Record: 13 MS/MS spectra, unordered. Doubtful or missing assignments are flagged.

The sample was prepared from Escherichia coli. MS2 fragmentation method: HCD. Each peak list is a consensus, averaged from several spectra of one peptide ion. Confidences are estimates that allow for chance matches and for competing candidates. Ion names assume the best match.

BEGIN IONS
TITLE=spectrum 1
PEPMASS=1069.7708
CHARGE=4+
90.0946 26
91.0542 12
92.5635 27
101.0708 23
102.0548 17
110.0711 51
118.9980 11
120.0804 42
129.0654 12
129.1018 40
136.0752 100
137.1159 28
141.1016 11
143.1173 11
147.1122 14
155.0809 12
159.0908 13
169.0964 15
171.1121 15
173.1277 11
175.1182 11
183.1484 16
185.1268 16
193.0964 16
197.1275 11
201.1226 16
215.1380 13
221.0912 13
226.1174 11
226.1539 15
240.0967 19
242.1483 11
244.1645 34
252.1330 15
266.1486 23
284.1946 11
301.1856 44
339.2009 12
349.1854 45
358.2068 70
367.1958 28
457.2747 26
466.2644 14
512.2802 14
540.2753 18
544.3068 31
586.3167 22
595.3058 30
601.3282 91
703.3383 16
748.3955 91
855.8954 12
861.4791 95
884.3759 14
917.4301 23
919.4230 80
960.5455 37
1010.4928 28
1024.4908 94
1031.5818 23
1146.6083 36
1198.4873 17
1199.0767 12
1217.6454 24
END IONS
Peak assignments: 147.1122 is y(1) +K; 244.1645 is y(2) +P; 301.1856 is y(3) +G; 358.2068 is y(4) +G; 457.2747 is y(5) +V; 544.3068 is y(6) +S; 601.3282 is y(7) +G; 748.3955 is y(8) +F; 861.4791 is y(9) +L; 960.5455 is y(10) +V; 1031.5818 is y(11) +A; 1146.6083 is y(12) +D; 1217.6454 is y(13) +A; 215.1380 is b(2) +IT; 540.2753 is b(5) +TSH; 703.3383 is b(6) +Y; 917.4301 is b(8) +DV; 919.4230 is b(18)^2+; 1024.4908 is b(20)^2+ +PL; 129.1018 is y(1)-H2O; 226.1539 is y(2)-H2O; 197.1275 is b(2)-H2O; 1199.0767 is b(24)-NH3^2+; 512.2802 is a(5); 129.0654 is internal-GA; 141.1016 is internal-PA-CO; 143.1173 is internal-AV-CO; 155.0809 is internal-GP; 169.0964 is internal-PA; 171.1121 is internal-AV; 173.1277 is internal-TV-CO; 185.1268 is internal-AI; 201.1226 is internal-TV; 226.1174 is internal-QP; 266.1486 is internal-PPA; 284.1946 is internal-AVL; 339.2009 is internal-QPL; 367.1958 is internal-PPAT; 466.2644 is internal-PPATV; 595.3058 is internal-PPATVE; 101.0708 is Imm-Q; 102.0548 is Imm-E; 110.0711 is Imm-H; 120.0804 is Imm-F; 136.0752 is Imm-Y
Leading candidate: ITTSHYDVGGAAIDNHGQPLPPATVEGCEQADAVLFGSVGGPK [90%]
Bond coverage: 19 of 42
From protein: 3-isopropylmalate dehydrogenase (leuB, P30125)
Order taken from the database: I1-T2, T3-H5, D7-V8, G9-Q18, P19-L20, P21-Q30

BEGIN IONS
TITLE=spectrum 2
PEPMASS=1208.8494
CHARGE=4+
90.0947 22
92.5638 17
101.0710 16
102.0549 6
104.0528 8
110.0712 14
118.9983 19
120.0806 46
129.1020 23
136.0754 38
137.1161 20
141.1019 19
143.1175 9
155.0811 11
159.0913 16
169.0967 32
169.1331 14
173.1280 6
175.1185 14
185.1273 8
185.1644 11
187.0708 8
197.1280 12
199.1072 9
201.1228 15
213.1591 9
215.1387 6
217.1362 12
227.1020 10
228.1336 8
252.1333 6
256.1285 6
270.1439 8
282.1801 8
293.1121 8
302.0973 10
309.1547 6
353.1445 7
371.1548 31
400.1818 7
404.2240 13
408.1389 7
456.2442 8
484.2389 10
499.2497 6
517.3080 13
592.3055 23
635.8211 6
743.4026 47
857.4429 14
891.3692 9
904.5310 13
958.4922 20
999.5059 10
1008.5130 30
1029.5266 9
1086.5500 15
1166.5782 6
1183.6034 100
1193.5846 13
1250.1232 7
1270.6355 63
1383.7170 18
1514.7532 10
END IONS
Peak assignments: 175.1185 is y(1) +R; 404.2240 is y(3) +TQ; 517.3080 is y(4) +L; 743.4026 is y(6) +PE; 857.4429 is y(7) +N; 958.4922 is y(8) +T; 1029.5266 is y(9) +A; 1086.5500 is y(10) +G; 1183.6034 is y(11) +P; 592.3055 is y(11)^2+; 1270.6355 is y(12) +S; 635.8211 is y(12)^2+; 1383.7170 is y(13) +I; 1514.7532 is y(14) +M; 213.1591 is b(2) +IV; 499.2497 is b(5) +NDG; 1008.5130 is b(19)^2+; 1193.5846 is b(23)^2+; 1250.1232 is b(24)^2+ +I; 1166.5782 is y(11)-NH3; 999.5059 is b(19)-H2O^2+; 185.1644 is a(2); 141.1019 is internal-PA-CO; 155.0811 is internal-PG; 169.0967 is internal-PA; 173.1280 is internal-IS-CO; 187.0708 is internal-EG; 197.1280 is internal-LT-H2O; 199.1072 is internal-PE-CO; 201.1228 is internal-IS; 215.1387 is internal-LT; 227.1020 is internal-PE; 256.1285 is internal-PAS; 293.1121 is internal-YE; 302.0973 is internal-DEG; 371.1548 is internal-PASD; 400.1818 is internal-NDGI; 408.1389 is internal-YED; 484.2389 is internal-PASDI; 101.0710 is Imm-Q; 102.0549 is Imm-E; 104.0528 is Imm-M; 110.0712 is Imm-H; 136.0754 is Imm-Y
Leading candidate: IVNDGIKYVIGHLCSSSTQPASDIYEDEGILMISPGATNPELTQR [90%]
Bond coverage: 17 of 44
From protein: Leucine-specific-binding protein (livK, P04816)
Order taken from the database: I1-V2, N3-G5, I6-Q19, P20-D23, Y25-L31, P40-E41, T43-Q44

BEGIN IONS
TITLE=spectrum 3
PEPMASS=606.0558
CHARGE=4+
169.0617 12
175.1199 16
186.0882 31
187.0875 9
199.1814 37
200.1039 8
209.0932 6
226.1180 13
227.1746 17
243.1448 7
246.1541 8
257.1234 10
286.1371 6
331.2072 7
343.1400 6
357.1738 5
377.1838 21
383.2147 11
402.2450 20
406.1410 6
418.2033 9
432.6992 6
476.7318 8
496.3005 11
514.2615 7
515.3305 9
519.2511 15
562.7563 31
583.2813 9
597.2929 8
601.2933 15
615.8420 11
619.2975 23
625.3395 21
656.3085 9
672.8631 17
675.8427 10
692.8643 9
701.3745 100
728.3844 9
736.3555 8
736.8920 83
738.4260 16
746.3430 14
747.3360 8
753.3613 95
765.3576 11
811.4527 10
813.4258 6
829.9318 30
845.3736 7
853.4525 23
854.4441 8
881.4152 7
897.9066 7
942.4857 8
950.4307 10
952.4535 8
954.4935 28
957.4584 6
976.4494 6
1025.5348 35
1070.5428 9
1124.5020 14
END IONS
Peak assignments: 175.1199 is y(1) +R; 418.2033 is y(4) +GGE; 519.2511 is y(5) +T; 656.3085 is y(6) +H; 753.3613 is y(7) +P; 377.1838 is y(7)^2+; 881.4152 is y(8) +Q; 952.4535 is y(9) +A; 476.7318 is y(9)^2+; 1124.5020 is y(11) +GD; 562.7563 is y(11)^2+; 619.2975 is y(12)^2+ +L; 675.8427 is y(13)^2+ +L; 976.4494 is y(18)^2+; 227.1746 is b(2) +IL; 432.6992 is y(8)-NH3^2+; 199.1814 is a(2); 286.1371 is internal-LGD; 343.1400 is internal-PMN; 357.1738 is internal-LGDA
Leading candidate: ILN(deam)KPMNMQLLGDAQPHTGGER [70%] / ILNKPMN(deam)MQLLGDAQPHTGGER [25%]
These differ only in where the modification sits.
From protein: ATP-dependent RNA helicase DeaD (deaD, P0A9P6)

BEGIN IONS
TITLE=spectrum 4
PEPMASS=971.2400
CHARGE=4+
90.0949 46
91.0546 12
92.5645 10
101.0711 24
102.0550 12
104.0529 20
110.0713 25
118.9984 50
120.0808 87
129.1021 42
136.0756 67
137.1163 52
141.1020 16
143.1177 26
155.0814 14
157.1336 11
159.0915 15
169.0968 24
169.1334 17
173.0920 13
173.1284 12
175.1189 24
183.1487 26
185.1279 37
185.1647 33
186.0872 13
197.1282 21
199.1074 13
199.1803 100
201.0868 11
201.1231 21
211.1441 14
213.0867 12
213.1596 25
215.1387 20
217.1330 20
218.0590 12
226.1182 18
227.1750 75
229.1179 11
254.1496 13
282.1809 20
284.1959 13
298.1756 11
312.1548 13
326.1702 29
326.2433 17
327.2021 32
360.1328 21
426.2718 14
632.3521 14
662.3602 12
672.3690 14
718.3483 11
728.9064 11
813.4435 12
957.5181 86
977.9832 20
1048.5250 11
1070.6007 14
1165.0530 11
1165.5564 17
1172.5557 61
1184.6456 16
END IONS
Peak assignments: 175.1189 is y(1) +R; 632.3521 is y(5); 957.5181 is y(8) +PVE; 1070.6007 is y(9) +I; 1184.6456 is y(10) +N; 227.1750 is b(2) +II; 326.2433 is b(3) +V; 199.1803 is a(2); 186.0872 is internal-GGA; 218.0590 is internal-CGG; 284.1959 is internal-IVA; 326.1702 is internal-PVE; 101.0711 is Imm-Q; 102.0550 is Imm-E; 104.0529 is Imm-M; 110.0713 is Imm-H
Leading candidate: IIVACGGAVATSTMAAEEIKELC(cam)QNHNIPVELIQCR [60%]

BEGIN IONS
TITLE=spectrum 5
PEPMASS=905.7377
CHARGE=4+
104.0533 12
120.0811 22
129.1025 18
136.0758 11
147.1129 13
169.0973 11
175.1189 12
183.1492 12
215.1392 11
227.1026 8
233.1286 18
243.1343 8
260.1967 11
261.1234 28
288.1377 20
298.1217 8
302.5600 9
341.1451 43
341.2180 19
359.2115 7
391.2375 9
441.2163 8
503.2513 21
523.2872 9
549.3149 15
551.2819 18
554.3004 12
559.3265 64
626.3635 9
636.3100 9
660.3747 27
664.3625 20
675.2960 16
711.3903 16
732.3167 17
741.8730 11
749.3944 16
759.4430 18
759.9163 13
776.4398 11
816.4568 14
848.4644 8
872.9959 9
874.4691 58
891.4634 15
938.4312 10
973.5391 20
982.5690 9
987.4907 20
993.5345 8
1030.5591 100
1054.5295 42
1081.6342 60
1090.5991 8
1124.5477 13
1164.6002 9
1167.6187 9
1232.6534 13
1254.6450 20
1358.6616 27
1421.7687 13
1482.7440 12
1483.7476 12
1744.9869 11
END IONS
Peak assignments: 147.1129 is y(1) +K; 260.1967 is y(2) +L; 391.2375 is y(3) +M; 559.3265 is y(5) +PA; 660.3747 is y(6) +T; 759.4430 is y(7) +V; 874.4691 is y(8) +D; 973.5391 is y(9) +V; 1030.5591 is y(10) +G; 215.1392 is b(2) +IT; 982.5690 is b(9); 1081.6342 is b(10) +V; 129.1025 is y(1)-H2O; 1483.7476 is y(15)-H2O; 503.2513 is internal-PYIE; 675.2960 is internal-PYIEGD; 104.0533 is Imm-M; 136.0758 is Imm-Y
Leading candidate: ITLQNGKLNVPEN(deam)PIIPYIEGDGIGVDVTPAMLK [90%]
Bond coverage: 12 of 33
From protein: Isocitrate dehydrogenase [NADP] (icd, P08200)
Order taken from the database: I1-T2, L3-N9, P11-I24, P30-A31

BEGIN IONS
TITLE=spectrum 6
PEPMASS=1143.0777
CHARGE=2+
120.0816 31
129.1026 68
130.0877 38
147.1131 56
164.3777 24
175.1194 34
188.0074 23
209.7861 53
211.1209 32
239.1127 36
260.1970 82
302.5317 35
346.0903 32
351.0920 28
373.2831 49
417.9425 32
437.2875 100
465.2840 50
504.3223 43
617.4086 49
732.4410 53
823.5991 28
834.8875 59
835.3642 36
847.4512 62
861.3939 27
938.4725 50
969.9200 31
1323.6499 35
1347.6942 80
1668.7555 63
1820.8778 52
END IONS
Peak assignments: 147.1131 is y(1) +K; 260.1970 is y(2) +I; 373.2831 is y(3) +L; 504.3223 is y(4) +M; 617.4086 is y(5) +I; 732.4410 is y(6) +D; 847.4512 is y(7) +N(deam); 1347.6942 is y(12); 1820.8778 is y(16); 465.2840 is b(4); 938.4725 is b(8); 1668.7555 is b(15); 834.8875 is b(15)^2+; 129.1026 is y(1)-H2O; 130.0877 is y(1)-NH3; 437.2875 is a(4); 211.1209 is internal-TH-CO; 239.1127 is internal-TH; 346.0903 is internal-DN(deam)D; 120.0816 is Imm-F
Leading candidate: IITHPNFN(deam)GNTLDN(deam)DIMLIK [95%]
Bond coverage: 9 of 19
Order taken from the database: I1-H4, P5-N8, G9-D13

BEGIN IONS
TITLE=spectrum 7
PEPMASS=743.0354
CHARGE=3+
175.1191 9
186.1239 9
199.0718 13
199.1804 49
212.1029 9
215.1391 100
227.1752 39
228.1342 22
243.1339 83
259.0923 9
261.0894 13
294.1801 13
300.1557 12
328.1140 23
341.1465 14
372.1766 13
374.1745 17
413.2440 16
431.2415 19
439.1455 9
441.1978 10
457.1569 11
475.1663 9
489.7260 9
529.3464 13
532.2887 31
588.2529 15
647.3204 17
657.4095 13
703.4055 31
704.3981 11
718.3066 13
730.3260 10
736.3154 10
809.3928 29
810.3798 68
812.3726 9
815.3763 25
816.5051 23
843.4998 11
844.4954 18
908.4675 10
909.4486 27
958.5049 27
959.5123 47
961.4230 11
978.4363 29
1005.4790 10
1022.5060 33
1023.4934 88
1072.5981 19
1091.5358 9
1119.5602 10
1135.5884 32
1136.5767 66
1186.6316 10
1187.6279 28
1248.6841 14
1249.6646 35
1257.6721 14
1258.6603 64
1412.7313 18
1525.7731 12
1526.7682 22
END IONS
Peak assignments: 294.1801 is y(2) +FK; 431.2415 is y(3) +H; 532.2887 is y(4) +T; 647.3204 is y(5) +N(deam); 810.3798 is y(6) +Y; 909.4486 is y(7) +V; 1023.4934 is y(8) +N; 1136.5767 is y(9) +L; 1249.6646 is y(10) +L; 1412.7313 is y(11) +Y; 1526.7682 is y(12) +N; 243.1339 is b(2) +IE; 372.1766 is b(3) +E; 588.2529 is b(5) +SE; 815.3763 is b(7) +IN; 978.4363 is b(8) +Y; 1091.5358 is b(9) +L; 1005.4790 is y(8)-H2O; 1119.5602 is y(9)-NH3; 441.1978 is b(4)-H2O; 961.4230 is b(8)-NH3; 215.1391 is a(2); 199.1804 is internal-LL-CO; 227.1752 is internal-LL; 228.1342 is internal-IN; 259.0923 is internal-EE; 475.1663 is internal-EESE
Leading candidate: IEESEINYLLNVYN(deam)THFK [98%]
Bond coverage: 14 of 17
From protein: Aerobic glycerol-3-phosphate dehydrogenase (glpD, P13035)
Order taken from the database: I1-E2, S4-E5, F17-K18

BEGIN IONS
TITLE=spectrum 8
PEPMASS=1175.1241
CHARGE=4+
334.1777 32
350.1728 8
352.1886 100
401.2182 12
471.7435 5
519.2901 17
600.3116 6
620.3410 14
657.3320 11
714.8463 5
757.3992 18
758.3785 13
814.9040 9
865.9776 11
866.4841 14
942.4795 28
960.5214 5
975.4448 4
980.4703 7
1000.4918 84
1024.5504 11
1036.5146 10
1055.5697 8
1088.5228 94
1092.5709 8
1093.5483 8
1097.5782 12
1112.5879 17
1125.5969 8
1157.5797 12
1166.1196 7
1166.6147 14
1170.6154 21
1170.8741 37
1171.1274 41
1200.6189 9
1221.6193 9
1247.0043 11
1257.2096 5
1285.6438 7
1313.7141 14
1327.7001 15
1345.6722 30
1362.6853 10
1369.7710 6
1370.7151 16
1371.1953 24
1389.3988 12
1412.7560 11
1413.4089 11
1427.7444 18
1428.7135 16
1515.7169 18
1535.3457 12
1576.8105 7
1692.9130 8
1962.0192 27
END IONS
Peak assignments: 519.2901 is y(5); 620.3410 is y(6) +T; 757.3992 is y(7) +H; 942.4795 is y(9) +GQ; 471.7435 is y(9)^2+; 1055.5697 is y(10) +L; 1112.5879 is y(11) +G; 600.3116 is y(12)^2+ +S; 657.3320 is y(13)^2+ +N; 1428.7135 is y(14) +D; 714.8463 is y(14)^2+; 1515.7169 is y(15) +S; 758.3785 is y(15)^2+; 814.9040 is y(16)^2+ +I; 1036.5146 is y(20)^2+; 1157.5797 is y(22)^2+ +EI; 1221.6193 is y(23)^2+ +K; 1285.6438 is y(24)^2+ +Q; 1370.7151 is y(26)^2+ +GL; 1576.8105 is y(30)^2+; 1327.7001 is y(39)^3+; 1389.3988 is y(41)^3+ +GQ; 960.5214 is b(10); 866.4841 is b(18)^2+; 1257.2096 is b(25)^2+; 1535.3457 is b(30)^2+; 1692.9130 is b(33)^2+ +ISD; 401.2182 is y(4)-NH3; 1000.4918 is b(11)-NH3; 1962.0192 is b(39)-H2O^2+; 1170.6154 is prec-H2O^4+; 1170.8741 is prec-NH3^4+; 1171.1274 is prec-NH3^4+ isotope; 1371.1953 is y(26)^2+ isotope
Leading candidate: ISIFAGQSGVGKSSLLN(deam)ALLGLQKEILTNDISDNSGLGQHTTTAAR [55%] / ISIFAGQSGVGKSSLLNALLGLQKEILTN(deam)DISDNSGLGQHTTTAAR [35%]
These differ only in where the modification sits.
From protein: Small ribosomal subunit biogenesis GTPase RsgA (rsgA, P39286)

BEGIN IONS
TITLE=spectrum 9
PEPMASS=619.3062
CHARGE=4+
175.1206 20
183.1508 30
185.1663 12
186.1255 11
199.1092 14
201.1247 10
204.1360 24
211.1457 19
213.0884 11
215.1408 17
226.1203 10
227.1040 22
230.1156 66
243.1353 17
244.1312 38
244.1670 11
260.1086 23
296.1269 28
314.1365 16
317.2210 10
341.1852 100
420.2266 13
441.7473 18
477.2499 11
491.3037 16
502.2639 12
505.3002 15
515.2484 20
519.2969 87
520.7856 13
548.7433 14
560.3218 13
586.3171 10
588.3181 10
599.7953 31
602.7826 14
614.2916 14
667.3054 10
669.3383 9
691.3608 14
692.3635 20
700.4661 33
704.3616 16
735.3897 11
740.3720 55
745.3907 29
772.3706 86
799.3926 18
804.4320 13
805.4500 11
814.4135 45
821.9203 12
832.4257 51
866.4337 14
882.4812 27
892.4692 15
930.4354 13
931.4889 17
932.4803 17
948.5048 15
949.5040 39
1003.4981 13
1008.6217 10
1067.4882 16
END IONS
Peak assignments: 204.1360 is y(2) +GK; 317.2210 is y(3) +L; 799.3926 is y(7); 930.4354 is y(8) +M; 1067.4882 is y(9) +H; 602.7826 is y(10)^2+ +H; 667.3054 is y(11)^2+ +E; 772.3706 is y(13)^2+ +PL; 515.2484 is y(13)^3+; 821.9203 is y(14)^2+ +V; 420.2266 is b(4); 519.2969 is b(5) +V; 745.3907 is b(7) +PE; 832.4257 is b(8) +S; 931.4889 is b(9) +V; 704.3616 is b(13)^2+; 186.1255 is y(2)-H2O; 588.3181 is y(6)-CH4SO; 735.3897 is y(7)-CH4SO; 866.4337 is y(8)-CH4SO; 1003.4981 is y(9)-CH4SO; 740.3720 is y(13)-CH4SO^2+; 502.2639 is b(5)-NH3; 814.4135 is b(8)-H2O; 491.3037 is a(5); 804.4320 is a(8); 296.1269 is internal-PES-H2O; 314.1365 is internal-PES; 477.2499 is internal-PLEH; 932.4803 is b(9) isotope
Leading candidate: KAGYVPESVPLEHHMFGM(ox)MLGK [65%] / KAGYVPESVPLEHHMFGMM(ox)LGK [35%]
These differ only in where the modification sits.
From protein: Arginine--tRNA ligase (argS, P11875)

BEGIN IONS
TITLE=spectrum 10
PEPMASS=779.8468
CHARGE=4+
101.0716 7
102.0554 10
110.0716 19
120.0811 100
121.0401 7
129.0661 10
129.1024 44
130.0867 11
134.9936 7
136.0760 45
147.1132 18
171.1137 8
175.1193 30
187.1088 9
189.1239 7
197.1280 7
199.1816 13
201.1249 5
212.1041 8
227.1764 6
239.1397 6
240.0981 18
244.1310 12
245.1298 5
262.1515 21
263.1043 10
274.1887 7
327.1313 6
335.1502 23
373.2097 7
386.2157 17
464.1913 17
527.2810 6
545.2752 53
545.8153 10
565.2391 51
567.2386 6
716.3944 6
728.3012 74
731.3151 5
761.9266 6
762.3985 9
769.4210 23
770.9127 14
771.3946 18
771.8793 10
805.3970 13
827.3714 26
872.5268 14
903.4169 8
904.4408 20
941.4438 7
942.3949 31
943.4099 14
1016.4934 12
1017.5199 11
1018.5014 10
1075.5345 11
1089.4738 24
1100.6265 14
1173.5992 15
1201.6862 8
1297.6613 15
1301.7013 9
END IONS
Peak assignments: 175.1193 is y(1) +R; 335.1502 is y(2) +C(cam); 464.1913 is y(3) +E; 565.2391 is y(4) +T; 728.3012 is y(5) +Y; 827.3714 is y(6) +V; 942.3949 is y(7) +D; 1089.4738 is y(8) +F; 244.1310 is b(2) +KD; 545.2752 is b(5) +AMV; 903.4169 is b(9); 1016.4934 is b(10) +L; 171.1137 is internal-GL; 197.1280 is internal-VP; 199.1816 is internal-LL-CO; 227.1764 is internal-LL; 263.1043 is internal-FD; 102.0554 is Imm-E; 120.0811 is Imm-F; 136.0760 is Imm-Y; 245.1298 is b(2) isotope; 943.4099 is y(7) isotope
Leading candidate: KDAMVPM(ox)GGLLC(cam)M(ox)KDNSFFDVYTEC(cam)R [90%]
Bond coverage: 12 of 25
Order taken from the database: K1-D2, A3-V5, P6-G9, L11-F18

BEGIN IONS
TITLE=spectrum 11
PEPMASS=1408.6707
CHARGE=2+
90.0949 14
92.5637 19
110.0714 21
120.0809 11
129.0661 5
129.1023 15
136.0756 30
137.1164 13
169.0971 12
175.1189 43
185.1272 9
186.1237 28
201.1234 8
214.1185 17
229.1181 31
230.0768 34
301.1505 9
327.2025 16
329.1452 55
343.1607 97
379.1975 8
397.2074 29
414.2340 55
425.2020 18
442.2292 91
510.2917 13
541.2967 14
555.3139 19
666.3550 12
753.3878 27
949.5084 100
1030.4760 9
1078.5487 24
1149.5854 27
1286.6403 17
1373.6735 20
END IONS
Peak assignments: 175.1189 is y(1) +R; 666.3550 is y(6); 753.3878 is y(7) +S; 949.5084 is y(9) +PV; 1078.5487 is y(10) +E; 1149.5854 is y(11) +A; 1286.6403 is y(12) +H; 1373.6735 is y(13) +S; 229.1181 is b(2) +ID; 343.1607 is b(3) +N; 442.2292 is b(4) +V; 555.3139 is b(5) +L; 425.2020 is b(4)-NH3; 201.1234 is a(2); 414.2340 is a(4); 186.1237 is internal-NV-CO; 214.1185 is internal-NV; 230.0768 is internal-DN; 327.2025 is internal-NVL; 329.1452 is internal-DNV; 397.2074 is internal-AEPV; 110.0714 is Imm-H; 120.0809 is Imm-F
Leading candidate: IDNVLVC(cam)PN(deam)SNCISHAEPVSSSFAVR [50%] / IDNVLVC(cam)PNSN(deam)CISHAEPVSSSFAVR [35%]
These differ only in where the modification sits.
From protein: Aspartate carbamoyltransferase regulatory chain (pyrI, P0A7F3)

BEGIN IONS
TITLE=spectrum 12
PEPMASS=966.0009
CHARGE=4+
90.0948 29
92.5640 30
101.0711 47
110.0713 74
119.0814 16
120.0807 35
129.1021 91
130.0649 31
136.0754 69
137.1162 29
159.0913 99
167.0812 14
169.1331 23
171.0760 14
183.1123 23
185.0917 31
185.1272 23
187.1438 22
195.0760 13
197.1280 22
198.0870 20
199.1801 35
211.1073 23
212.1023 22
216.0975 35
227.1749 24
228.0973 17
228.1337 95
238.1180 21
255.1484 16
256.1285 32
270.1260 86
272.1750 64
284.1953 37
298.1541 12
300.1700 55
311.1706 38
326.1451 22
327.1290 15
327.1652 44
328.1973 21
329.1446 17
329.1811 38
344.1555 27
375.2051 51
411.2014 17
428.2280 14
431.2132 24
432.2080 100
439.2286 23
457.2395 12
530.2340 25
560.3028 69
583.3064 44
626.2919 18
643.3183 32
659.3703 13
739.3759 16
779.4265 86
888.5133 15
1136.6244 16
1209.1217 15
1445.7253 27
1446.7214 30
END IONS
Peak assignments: 432.2080 is y(5); 560.3028 is y(6) +K; 659.3703 is y(7) +V; 888.5133 is y(9) +TK; 1136.6244 is y(11) +TF; 228.1337 is b(2) +IN; 329.1811 is b(3) +T; 457.2395 is b(4) +Q; 643.3183 is b(5) +W; 1445.7253 is b(13); 211.1073 is b(2)-NH3; 311.1706 is b(3)-H2O; 439.2286 is b(4)-H2O; 626.2919 is b(5)-NH3; 739.3759 is b(6)-NH3; 238.1180 is internal-PSA-H2O; 256.1285 is internal-PSA; 326.1451 is internal-NTQ-H2O; 327.1652 is internal-PSAA; 344.1555 is internal-NTQ; 428.2280 is internal-QWL; 530.2340 is internal-NTQW; 101.0711 is Imm-Q; 110.0713 is Imm-H; 120.0807 is Imm-F; 159.0913 is Imm-W; 1446.7214 is b(13) isotope
Leading candidate: INTQWLLTSGTTEANAWKSTLVGHDTFTKVKPSAAS [90%]
Bond coverage: 10 of 35
Order taken from the database: I1-N2, L6-E13, A14-D25, T26-F27, T28-K29, P32-S36

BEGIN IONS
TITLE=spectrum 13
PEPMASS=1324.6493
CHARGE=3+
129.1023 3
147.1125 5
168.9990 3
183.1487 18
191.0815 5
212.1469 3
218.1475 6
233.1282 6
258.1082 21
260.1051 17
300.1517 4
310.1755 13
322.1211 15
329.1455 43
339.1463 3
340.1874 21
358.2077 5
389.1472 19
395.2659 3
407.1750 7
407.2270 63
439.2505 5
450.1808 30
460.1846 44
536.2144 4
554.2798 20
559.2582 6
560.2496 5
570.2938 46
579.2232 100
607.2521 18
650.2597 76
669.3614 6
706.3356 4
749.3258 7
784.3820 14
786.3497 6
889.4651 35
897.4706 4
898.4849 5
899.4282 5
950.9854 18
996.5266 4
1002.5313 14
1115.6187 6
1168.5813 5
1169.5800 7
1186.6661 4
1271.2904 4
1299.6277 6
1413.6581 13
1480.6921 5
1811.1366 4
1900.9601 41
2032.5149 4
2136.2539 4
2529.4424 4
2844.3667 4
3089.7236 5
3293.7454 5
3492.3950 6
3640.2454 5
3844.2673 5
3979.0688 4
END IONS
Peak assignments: 147.1125 is y(1) +K; 310.1755 is y(2) +Y; 407.2270 is y(3) +P; 570.2938 is y(4) +Y; 669.3614 is y(5) +V; 784.3820 is y(6) +D; 897.4706 is y(7) +I; 996.5266 is y(8) +V; 1168.5813 is y(10) +GD; 1299.6277 is y(11) +M; 1413.6581 is y(12) +N; 395.2659 is b(4); 129.1023 is y(1)-H2O; 2844.3667 is b(27)-NH3; 340.1874 is internal-PIE; 358.2077 is internal-PIF; 439.2505 is internal-PIEV; 554.2798 is internal-PIEVD; 1169.5800 is y(10) isotope
Leading candidate: IAPIFFN(deam)TMEDAGALPIEVDVSNLNMGDVIDVYPYK [55%] / IAPIFFNTMEDAGALPIEVDVSN(deam)LNMGDVIDVYPYK [35%]
These differ only in where the modification sits.
From protein: Aconitate hydratase B (acnB, P36683)